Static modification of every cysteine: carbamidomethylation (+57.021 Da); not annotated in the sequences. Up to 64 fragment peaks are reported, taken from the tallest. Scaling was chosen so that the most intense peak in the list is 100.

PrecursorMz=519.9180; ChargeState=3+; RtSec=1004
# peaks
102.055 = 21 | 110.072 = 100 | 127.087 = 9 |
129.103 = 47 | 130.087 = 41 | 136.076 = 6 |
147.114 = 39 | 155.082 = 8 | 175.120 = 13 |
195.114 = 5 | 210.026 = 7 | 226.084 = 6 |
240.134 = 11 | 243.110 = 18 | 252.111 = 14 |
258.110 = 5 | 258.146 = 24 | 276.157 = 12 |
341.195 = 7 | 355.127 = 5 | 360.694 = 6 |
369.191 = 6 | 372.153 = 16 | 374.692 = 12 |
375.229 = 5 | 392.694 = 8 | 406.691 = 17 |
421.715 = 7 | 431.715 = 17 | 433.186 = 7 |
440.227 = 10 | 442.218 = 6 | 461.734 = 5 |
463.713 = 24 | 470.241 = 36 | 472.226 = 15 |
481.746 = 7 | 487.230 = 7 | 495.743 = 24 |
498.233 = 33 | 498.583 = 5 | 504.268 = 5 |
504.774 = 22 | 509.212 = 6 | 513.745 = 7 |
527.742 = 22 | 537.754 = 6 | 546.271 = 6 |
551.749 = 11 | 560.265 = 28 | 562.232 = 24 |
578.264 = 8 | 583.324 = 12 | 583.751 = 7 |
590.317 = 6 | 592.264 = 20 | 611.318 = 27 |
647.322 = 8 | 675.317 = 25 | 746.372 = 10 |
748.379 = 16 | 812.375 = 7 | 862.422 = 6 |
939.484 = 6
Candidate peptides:
1. RM(+15.99)EELHNQEVQ(+0.98)K, secure, 99%
Share of listed intensity explained: 61%; Bonds covered: 9 of 11; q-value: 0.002; Organism: Homo sapiens; Observed mass: 1556.732 Da; Stretches of unproven order: R1-E3
Explained peaks: 147.11 y1+ | 276.16 y2+ | 375.23 y3+ | 504.27 y4+ | 746.37 y6+ | 442.22 y7++ | 433.19 b3+ | 562.23 b4+ | 675.32 b5+ | 812.38 b6+ | 406.69 b6++ | 463.71 b7++ | 527.74 b8++ | 592.26 b9++ | 129.10 y1-H2O+ | 130.09 y1-NH3+ | 258.15 y2-H2O+ | 369.19 b3-CH4SO+ | 498.23 b4-CH4SO+ | 611.32 b5-CH4SO+ | 748.38 b6-CH4SO+ | 862.42 b7-CH4SO+ | 583.75 b9-NH3++ | 647.32 a5+ | 498.58 p-CH4SO+++ | 372.15 internal NQE | 509.21 internal HNQE | 102.06 E immonium | 110.07 H immonium

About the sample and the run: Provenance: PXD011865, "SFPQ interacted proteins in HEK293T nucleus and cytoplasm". The analysed material came from Homo sapiens. Sample conditions: strain: HEK293T; material: nuclear fraction; extract: anti-SFPQ immunoprecipitation. Proteolysis was carried out with trypsin. Spectra were recorded on LTQ Orbitrap Elite using HCD fragmentation.